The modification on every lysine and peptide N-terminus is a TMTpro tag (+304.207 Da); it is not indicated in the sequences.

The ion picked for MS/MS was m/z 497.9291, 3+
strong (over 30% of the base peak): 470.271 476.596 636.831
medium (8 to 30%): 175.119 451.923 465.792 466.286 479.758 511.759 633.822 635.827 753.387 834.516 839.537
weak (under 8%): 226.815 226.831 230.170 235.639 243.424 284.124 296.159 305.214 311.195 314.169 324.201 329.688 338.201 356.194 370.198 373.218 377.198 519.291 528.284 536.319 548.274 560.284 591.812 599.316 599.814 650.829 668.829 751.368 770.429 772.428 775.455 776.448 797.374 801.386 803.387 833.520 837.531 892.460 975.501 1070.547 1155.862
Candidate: M(ox)MRPGEPPTR
P(correct): 55%
Lower-ranked matches: MM(ox)RPGEPPTR [45%]
Peak assignments for the first candidate: [(175.119, "y1"), (373.218, "y3"), (470.271, "y4"), (235.639, "y4²⁺"), (599.316, "y5"), (753.387, "y7"), (377.198, "y7²⁺"), (370.198, "b3²⁺"), (511.759, "b6²⁺"), (560.284, "b7²⁺"), (356.194, "y3-NH3"), (892.460, "y8-NH3"), (519.291, "b2-CH4SO"), (476.596, "precursor-CH4SO³⁺"), (284.124, "internal-PGE"), (296.159, "internal-PPT"), (305.214, "cleaved tag")]

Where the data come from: Digestion protease: trypsin. Which instrument? Orbitrap Fusion Lumos.